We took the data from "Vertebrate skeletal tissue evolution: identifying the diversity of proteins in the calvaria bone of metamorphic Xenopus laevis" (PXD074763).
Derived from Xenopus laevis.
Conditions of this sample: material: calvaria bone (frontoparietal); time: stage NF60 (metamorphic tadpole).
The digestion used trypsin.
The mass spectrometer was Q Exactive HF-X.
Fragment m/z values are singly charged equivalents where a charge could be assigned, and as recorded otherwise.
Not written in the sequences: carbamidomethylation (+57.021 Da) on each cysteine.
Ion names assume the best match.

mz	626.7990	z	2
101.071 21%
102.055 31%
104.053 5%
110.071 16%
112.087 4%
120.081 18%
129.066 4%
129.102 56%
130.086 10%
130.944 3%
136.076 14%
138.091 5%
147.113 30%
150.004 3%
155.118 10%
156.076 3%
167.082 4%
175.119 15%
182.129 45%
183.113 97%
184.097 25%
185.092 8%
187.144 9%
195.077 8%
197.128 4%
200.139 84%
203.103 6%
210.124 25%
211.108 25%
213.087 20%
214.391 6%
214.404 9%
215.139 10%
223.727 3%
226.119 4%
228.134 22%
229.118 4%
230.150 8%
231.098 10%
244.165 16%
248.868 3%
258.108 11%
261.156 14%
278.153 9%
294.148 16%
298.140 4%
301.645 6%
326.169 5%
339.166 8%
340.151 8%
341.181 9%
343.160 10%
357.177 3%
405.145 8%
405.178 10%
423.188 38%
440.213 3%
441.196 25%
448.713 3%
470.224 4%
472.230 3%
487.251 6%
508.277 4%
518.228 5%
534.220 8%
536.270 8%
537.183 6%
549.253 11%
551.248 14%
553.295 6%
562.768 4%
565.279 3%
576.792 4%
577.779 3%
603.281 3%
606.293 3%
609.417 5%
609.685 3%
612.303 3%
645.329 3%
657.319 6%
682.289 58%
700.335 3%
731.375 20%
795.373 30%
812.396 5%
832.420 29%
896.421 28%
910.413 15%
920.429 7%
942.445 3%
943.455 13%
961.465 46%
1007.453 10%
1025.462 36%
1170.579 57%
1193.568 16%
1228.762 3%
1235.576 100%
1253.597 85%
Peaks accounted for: 147.113 y(1)+, 294.148 y(2)+, 423.188 y(3)+, 551.248 y(4)+, 682.289 y(5)+, 795.373 y(6)+, 896.421 y(7)+, 448.713 y(7)++, 1025.462 y(8)+, 562.768 y(9)++, 228.134 b(2)+, 357.177 b(3)+, 129.102 y(1)-H2O+, 130.086 y(1)-NH3+, 230.150 y(2)-CH4SO+, 405.178 y(3)-H2O+, 487.251 y(4)-CH4SO+, 534.220 y(4)-NH3+, 731.375 y(6)-CH4SO+, 832.420 y(7)-CH4SO+, 961.465 y(8)-CH4SO+, 1007.453 y(8)-H2O+, 210.124 b(2)-H2O+, 211.108 b(2)-NH3+, 339.166 b(3)-H2O+, 340.151 b(3)-NH3+, 440.213 b(4)-H2O+, 441.196 b(4)-NH3+, 553.295 b(5)-H2O+, 812.396 b(7)-H2O+, 101.071 a(1)+, 200.139 a(2)+, 405.145 QEM(ox) internal, 102.055 immonium E, 104.053 immonium M
Proposed peptide: QVETLMQEM(ox)K, secure
Theoretical neutral mass: 1251.5839 Da
Error: -0.4 ppm
Matched intensity: 47%
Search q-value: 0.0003
Observed mass: 1251.583 Da